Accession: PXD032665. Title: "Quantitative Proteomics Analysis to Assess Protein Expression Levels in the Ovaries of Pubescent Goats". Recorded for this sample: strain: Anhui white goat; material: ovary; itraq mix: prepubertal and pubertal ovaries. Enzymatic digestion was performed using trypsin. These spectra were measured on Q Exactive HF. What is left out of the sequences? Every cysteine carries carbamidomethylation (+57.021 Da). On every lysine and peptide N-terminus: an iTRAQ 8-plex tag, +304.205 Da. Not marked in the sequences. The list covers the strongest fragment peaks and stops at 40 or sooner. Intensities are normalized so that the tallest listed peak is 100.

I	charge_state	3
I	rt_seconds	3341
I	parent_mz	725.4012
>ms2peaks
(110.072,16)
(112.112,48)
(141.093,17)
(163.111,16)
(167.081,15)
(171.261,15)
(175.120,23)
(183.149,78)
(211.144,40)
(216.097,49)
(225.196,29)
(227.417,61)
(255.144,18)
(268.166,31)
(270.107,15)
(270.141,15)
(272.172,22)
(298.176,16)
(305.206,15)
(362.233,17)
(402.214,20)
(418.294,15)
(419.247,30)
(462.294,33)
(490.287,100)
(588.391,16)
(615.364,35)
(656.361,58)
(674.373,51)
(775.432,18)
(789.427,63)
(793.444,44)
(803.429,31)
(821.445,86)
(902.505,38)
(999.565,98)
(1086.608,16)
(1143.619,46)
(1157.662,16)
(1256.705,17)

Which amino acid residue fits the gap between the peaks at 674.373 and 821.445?
Spacing 147.072 -> phenylalanine (F), residue mass 147.068.

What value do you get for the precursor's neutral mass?
Mass (neutral) 2173.182 Da, computed as (m/z − 1.00728) × 3.

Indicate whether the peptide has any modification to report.
No modifications to list.

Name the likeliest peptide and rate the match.
GGAPSFPLGSPLSSPVFPR 0.99

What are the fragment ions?
y1 at 175.120, y2 at 272.172, y3 at 419.247, y5 at 615.364, y7 at 789.427, y8 at 902.505, y9 at 999.565, y10 at 1086.608, y11 at 1143.619, y12 at 1256.705, b1 at 362.233, b3 at 490.287, b5 at 674.373, b6 at 821.445, y2-NH3 at 255.144, y3-NH3 at 402.214, b5-H2O at 656.361, b6-H2O at 803.429, a3 at 462.294, int. PL-CO at 183.149, int. PL at 211.144, int. PLG at 268.166, int. SPL at 298.176

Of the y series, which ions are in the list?
y1, y2, y3, y5, y7, y8, y9, y10, y11 and y12.

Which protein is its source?
Desmin (A0A8C2NWD5), residues 19 to 37 (shared; other genes: 2).